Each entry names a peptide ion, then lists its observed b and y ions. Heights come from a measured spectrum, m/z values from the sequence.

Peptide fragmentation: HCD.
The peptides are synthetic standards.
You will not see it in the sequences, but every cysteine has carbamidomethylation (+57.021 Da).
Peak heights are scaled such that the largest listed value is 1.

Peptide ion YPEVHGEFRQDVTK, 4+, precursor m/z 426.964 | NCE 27
1) peak(147.113, 0.09) <y1>
2) peak(248.160, 0.06) <y2>
3) peak(261.123, 0.01) <b2>
4) peak(313.650, 0.01) <b5(2+)>
5) peak(347.229, 0.05) <y3>
6) peak(390.166, 0.01) <b3>
7) peak(406.207, 0.05) <y10(3+)>
8) peak(439.230, 0.04) <y11(3+)>
9) peak(447.246, 0.10) <y7(2+)>
10) peak(453.542, 0.01) <b11(3+)>
11) peak(462.256, 0.01) <y4>
12) peak(482.244, 0.04) <y12(3+)>
13) peak(489.234, 0.01) <b4>
14) peak(511.767, 0.01) <y8(2+)>
15) peak(514.595, 1.00) <y13(3+)>
16) peak(520.248, 0.01) <b13(3+)>
17) peak(540.278, 0.14) <y9(2+)>
18) peak(608.807, 0.26) <y10(2+)>
19) peak(658.341, 0.22) <y11(2+)>
20) peak(679.810, 0.01) <b11(2+)>
21) peak(722.863, 0.14) <y12(2+)>
22) peak(729.344, 0.01) <b12(2+)>
23) peak(893.484, 0.01) <y7>
24) peak(1079.548, 0.03) <y9>
25) peak(1216.607, 0.01) <y10>

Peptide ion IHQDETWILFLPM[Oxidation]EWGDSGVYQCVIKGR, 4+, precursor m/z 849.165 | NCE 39
1) peak(175.119, 0.30) <y1>
2) peak(232.140, 0.47) <y2>
3) peak(251.150, 0.34) <b2>
4) peak(360.235, 0.48) <y3>
5) peak(379.209, 0.21) <b3>
6) peak(455.706, 0.18) <b7(2+)>
7) peak(473.319, 0.40) <y4>
8) peak(494.236, 0.10) <b4>
9) peak(572.388, 0.22) <y5>
10) peak(590.319, 0.04) <y10(2+)>
11) peak(623.278, 0.15) <b5>
12) peak(633.835, 0.12) <y11(2+)>
13) peak(666.645, 0.07) <y17(3+)>
14) peak(691.348, 0.05) <y12(2+)>
15) peak(719.859, 0.12) <y13(2+)>
16) peak(724.326, 0.42) <b6>
17) peak(732.419, 0.46) <y6>
18) peak(812.899, 0.09) <y14(2+)>
19) peak(860.477, 0.31) <y7>
20) peak(877.420, 0.07) <y15(2+)>
21) peak(910.405, 1.00) <b7>
22) peak(967.475, 0.27) <y24(3+)>
23) peak(999.464, 0.13) <y17(2+)>
24) peak(1122.609, 0.09) <y9>
25) peak(1136.573, 0.28) <b9>
26) peak(1179.630, 0.20) <y10>
27) peak(1266.662, 0.44) <y11>
28) peak(1283.642, 0.09) <b10>
29) peak(1381.689, 0.11) <y12>
30) peak(1438.711, 0.38) <y13>
31) peak(1624.790, 0.18) <y14>
32) peak(1753.833, 0.06) <y15>

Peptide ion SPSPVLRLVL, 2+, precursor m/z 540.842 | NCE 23
1) peak(132.102, 0.09) <y1>
2) peak(185.092, 0.45) <b2>
3) peak(231.170, 0.07) <y2>
4) peak(272.124, 0.38) <b3>
5) peak(344.254, 0.01) <y3>
6) peak(356.758, 0.02) <y6(2+)>
7) peak(369.177, 0.02) <b4>
8) peak(369.219, 0.01) <b7(2+)>
9) peak(405.284, 0.42) <y7(2+)>
10) peak(425.761, 0.16) <b8(2+)>
11) peak(448.800, 0.65) <y8(2+)>
12) peak(468.245, 0.05) <b5>
13) peak(475.295, 0.98) <b9(2+)>
14) peak(497.326, 0.33) <y9(2+)>
15) peak(500.355, 0.10) <y4>
16) peak(581.329, 0.04) <b6>
17) peak(613.440, 0.14) <y5>
18) peak(712.508, 0.11) <y6>
19) peak(737.430, 0.03) <b7>
20) peak(809.561, 1.00) <y7>
21) peak(850.515, 0.11) <b8>
22) peak(896.593, 0.52) <y8>
23) peak(949.583, 0.09) <b9>
24) peak(993.646, 0.01) <y9>

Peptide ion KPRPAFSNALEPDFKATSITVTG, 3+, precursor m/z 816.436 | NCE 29
1) peak(177.087, 0.62) <y2>
2) peak(276.155, 0.05) <y3>
3) peak(449.748, 0.23) <b8(2+)>
4) peak(485.267, 0.48) <b9(2+)>
5) peak(541.809, 0.44) <b10(2+)>
6) peak(606.330, 1.00) <b11(2+)>
7) peak(885.470, 0.07) <b16(2+)>
8) peak(935.994, 0.08) <b17(2+)>
9) peak(969.526, 0.20) <b9>
10) peak(979.510, 0.09) <b18(2+)>
11) peak(1036.052, 0.16) <b19(2+)>
12) peak(1082.611, 0.20) <b10>
13) peak(1086.576, 0.27) <b20(2+)>
14) peak(1136.110, 0.17) <b21(2+)>
15) peak(1211.653, 0.51) <b11>
16) peak(1236.647, 0.20) <y12>
17) peak(1423.733, 0.07) <b13>

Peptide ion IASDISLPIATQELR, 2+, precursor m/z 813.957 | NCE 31
1) peak(175.119, 0.06) <y1>
2) peak(185.128, 0.11) <b2>
3) peak(272.160, 0.07) <b3>
4) peak(288.203, 0.02) <y2>
5) peak(387.187, 0.24) <b4>
6) peak(464.267, 0.04) <y8(2+)>
7) peak(500.271, 0.05) <b5>
8) peak(545.304, 0.03) <y4>
9) peak(587.304, 0.07) <b6>
10) peak(646.352, 0.06) <y5>
11) peak(700.388, 0.05) <b7>
12) peak(717.389, 0.07) <y6>
13) peak(830.473, 0.03) <y7>
14) peak(927.526, 1.00) <y8>
15) peak(1040.610, 0.12) <y9>
16) peak(1127.642, 0.30) <y10>
17) peak(1240.726, 0.04) <y11>
18) peak(1442.785, 0.05) <y13>

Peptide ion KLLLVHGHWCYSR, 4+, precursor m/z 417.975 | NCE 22
1) peak(175.119, 0.15) <y1>
2) peak(262.151, 0.16) <y2>
3) peak(368.159, 0.51) <y8(3+)>
4) peak(386.166, 0.44) <y5(2+)>
5) peak(415.562, 0.05) <b10(3+)>
6) peak(425.214, 0.49) <y3>
7) peak(438.877, 0.05) <y10(3+)>
8) peak(449.785, 0.39) <b8(2+)>
9) peak(468.354, 0.24) <b4>
10) peak(476.572, 0.63) <y11(3+)>
11) peak(483.206, 0.50) <y7(2+)>
12) peak(514.266, 1.00) <y12(3+)>
13) peak(551.735, 0.98) <y8(2+)>
14) peak(567.423, 0.07) <b5>
15) peak(585.245, 0.43) <y4>
16) peak(601.270, 0.33) <y9(2+)>
17) peak(657.812, 0.51) <y10(2+)>
18) peak(714.354, 0.17) <y11(2+)>
19) peak(771.324, 0.06) <y5>

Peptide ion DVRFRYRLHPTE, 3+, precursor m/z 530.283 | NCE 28
1) peak(148.060, 0.61) <y1>
2) peak(249.108, 0.19) <y2>
3) peak(337.690, 0.06) <b5(2+)>
4) peak(346.161, 0.96) <y3>
5) peak(483.220, 0.10) <y4>
6) peak(497.272, 0.10) <b7(2+)>
7) peak(518.272, 0.06) <b4>
8) peak(553.815, 0.05) <b8(2+)>
9) peak(609.823, 0.07) <y9(2+)>
10) peak(622.344, 1.00) <b9(2+)>

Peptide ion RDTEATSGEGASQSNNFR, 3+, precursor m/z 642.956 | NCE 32
1) peak(175.119, 0.11) <y1>
2) peak(272.135, 0.02) <b2>
3) peak(287.135, 0.05) <b5(2+)>
4) peak(322.187, 0.12) <y2>
5) peak(337.659, 0.04) <b6(2+)>
6) peak(373.183, 0.03) <b3>
7) peak(383.186, 0.04) <y6(2+)>
8) peak(409.686, 0.07) <b8(2+)>
9) peak(426.702, 0.05) <y7(2+)>
10) peak(436.230, 0.09) <y3>
11) peak(474.207, 0.13) <b9(2+)>
12) peak(490.731, 0.02) <y9(2+)>
13) peak(502.226, 0.20) <b4>
14) peak(502.718, 0.15) <b10(2+)>
15) peak(538.236, 0.06) <b11(2+)>
16) peak(550.273, 0.25) <y4>
17) peak(555.252, 0.02) <y10(2+)>
18) peak(573.263, 0.34) <b5>
19) peak(581.752, 0.06) <b12(2+)>
20) peak(637.305, 1.00) <y5>
21) peak(674.310, 0.36) <b6>
22) peak(761.342, 0.28) <b7>
23) peak(765.364, 0.41) <y6>
24) peak(818.364, 0.42) <b8>
25) peak(852.396, 0.83) <y7>
26) peak(923.433, 0.14) <y8>
27) peak(947.406, 0.33) <b9>
28) peak(980.454, 0.35) <y9>
29) peak(1004.428, 0.41) <b10>
30) peak(1075.465, 0.18) <b11>
31) peak(1109.497, 0.05) <y10>
32) peak(1162.497, 0.04) <b12>
33) peak(1166.518, 0.04) <y11>

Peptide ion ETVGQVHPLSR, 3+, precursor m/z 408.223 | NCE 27
1) peak(175.119, 0.14) <y1>
2) peak(231.098, 0.02) <b2>
3) peak(236.648, 0.02) <y4(2+)>
4) peak(262.151, 0.03) <y2>
5) peak(305.177, 0.13) <y5(2+)>
6) peak(354.711, 0.08) <y6(2+)>
7) peak(375.235, 0.12) <y3>
8) peak(376.190, 0.02) <b7(2+)>
9) peak(418.741, 0.05) <y7(2+)>
10) peak(447.251, 1.00) <y8(2+)>
11) peak(472.288, 0.53) <y4>
12) peak(496.785, 0.26) <y9(2+)>
13) peak(609.347, 0.20) <y5>
14) peak(708.415, 0.09) <y6>
15) peak(836.474, 0.01) <y7>
16) peak(893.495, 0.02) <y8>

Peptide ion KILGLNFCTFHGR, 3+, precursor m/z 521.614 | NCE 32
1) peak(175.119, 0.93) <y1>
2) peak(232.140, 0.53) <y2>
3) peak(242.186, 0.13) <b2>
4) peak(355.270, 0.20) <b3>
5) peak(369.199, 0.47) <y3>
6) peak(462.711, 0.19) <y7(2+)>
7) peak(516.268, 0.85) <y4>
8) peak(519.732, 0.26) <y8(2+)>
9) peak(604.785, 0.62) <y10(2+)>
10) peak(617.315, 1.00) <y5>
11) peak(639.419, 0.18) <b6>
12) peak(661.327, 0.77) <y11(2+)>
13) peak(717.869, 0.28) <y12(2+)>
14) peak(777.346, 0.58) <y6>
15) peak(924.414, 0.26) <y7>
16) peak(1038.457, 0.29) <y8>